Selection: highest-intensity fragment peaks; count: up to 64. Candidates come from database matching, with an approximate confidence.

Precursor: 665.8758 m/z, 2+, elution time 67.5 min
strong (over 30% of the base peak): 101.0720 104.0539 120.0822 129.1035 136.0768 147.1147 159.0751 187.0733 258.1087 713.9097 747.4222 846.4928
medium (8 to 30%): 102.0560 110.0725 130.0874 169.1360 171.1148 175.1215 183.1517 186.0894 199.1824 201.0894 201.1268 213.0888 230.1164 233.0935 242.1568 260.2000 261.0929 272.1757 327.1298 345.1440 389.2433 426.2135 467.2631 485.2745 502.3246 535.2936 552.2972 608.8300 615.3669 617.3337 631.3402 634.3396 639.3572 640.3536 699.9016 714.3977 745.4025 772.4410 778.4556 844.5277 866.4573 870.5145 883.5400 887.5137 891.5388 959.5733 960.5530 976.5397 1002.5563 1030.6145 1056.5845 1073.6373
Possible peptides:
- DAASVDK(carb)VLELK (prob. 90%)
Modified residues: carbamylation on K7
Theoretical neutral mass: 1329.7140 Da
Precursor mass error: +17.3 ppm
Bond coverage: 7 of 11
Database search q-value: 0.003
Source protein: Heterogeneous nuclear ribonucleoprotein D-like (HNRNPDL, O14979)
Residues: 198-209
Taxon: Homo sapiens
Observed mass: 1329.737 Da
Fragment assignments:
147.1147: y1 +K
260.2000: y2 +L
389.2433: y3 +E
502.3246: y4 +L
1073.6373: y9
187.0733: b2 +DA
258.1087: b3 +A
345.1440: b4 +S
129.1035: y1-H2O
130.0874: y1-NH3
870.5145: y7-NH3
327.1298: b4-H2O
159.0751: a2
230.1164: a3
485.2745: internal-VDK(carb)V
102.0560: immonium E

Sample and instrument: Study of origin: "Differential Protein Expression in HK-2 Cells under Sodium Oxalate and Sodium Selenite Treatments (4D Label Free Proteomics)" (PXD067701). Sample: Homo sapiens. Recorded for this sample: strain: HK-2; material: cells. For digestion, trypsin was used. These are HCD spectra acquired on Q Exactive.